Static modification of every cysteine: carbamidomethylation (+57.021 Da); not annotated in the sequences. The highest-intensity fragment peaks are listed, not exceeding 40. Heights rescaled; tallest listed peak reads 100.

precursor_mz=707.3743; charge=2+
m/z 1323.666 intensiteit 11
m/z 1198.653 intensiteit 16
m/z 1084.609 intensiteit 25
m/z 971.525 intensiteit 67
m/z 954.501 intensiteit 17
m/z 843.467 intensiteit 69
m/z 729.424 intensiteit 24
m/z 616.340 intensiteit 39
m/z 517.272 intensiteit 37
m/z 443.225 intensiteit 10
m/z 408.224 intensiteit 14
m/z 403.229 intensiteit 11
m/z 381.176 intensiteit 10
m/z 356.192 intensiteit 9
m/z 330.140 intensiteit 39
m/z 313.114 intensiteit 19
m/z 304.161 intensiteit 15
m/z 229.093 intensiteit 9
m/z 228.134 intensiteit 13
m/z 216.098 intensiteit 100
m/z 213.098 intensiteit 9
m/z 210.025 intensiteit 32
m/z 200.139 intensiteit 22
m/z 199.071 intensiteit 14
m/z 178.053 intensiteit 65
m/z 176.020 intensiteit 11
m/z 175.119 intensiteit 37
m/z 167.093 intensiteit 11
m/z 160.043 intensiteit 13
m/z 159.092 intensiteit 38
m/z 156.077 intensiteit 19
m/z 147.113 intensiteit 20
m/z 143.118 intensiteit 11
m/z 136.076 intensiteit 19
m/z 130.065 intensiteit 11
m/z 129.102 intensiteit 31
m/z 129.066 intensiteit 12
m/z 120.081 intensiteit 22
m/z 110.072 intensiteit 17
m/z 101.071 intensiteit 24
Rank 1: TNNLQNLVNVER (confident, 99%)
Formula: C58H100N20O21
Calculated mass: 1412.7372 Da
Precursor mass error: -2.2 ppm
Precursor neutral mass: 1412.734 Da
Ions assigned: 101.07: Imm-Q, 175.12: y(1), 199.07: b(2)-NH3, 200.14: internal NL-CO, 216.10: b(2), 228.13: internal NL, 229.09: internal NN, 304.16: y(2), 313.11: b(3)-NH3, 330.14: b(3), 356.19: internal NLQ, 403.23: y(3), 443.23: b(4), 517.27: y(4), 616.34: y(5), 729.42: y(6), 843.47: y(7), 954.50: y(8)-NH3, 971.53: y(8), 1084.61: y(9), 1198.65: y(10)

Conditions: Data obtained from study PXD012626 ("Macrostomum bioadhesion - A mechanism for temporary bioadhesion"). The sample was prepared from Macrostomum lignano. Sample details: strain: DV1; material: adhesive footprints. Digestion of the proteins employed trypsin. Fragmentation was carried out by HCD, with Q Exactive as the instrument.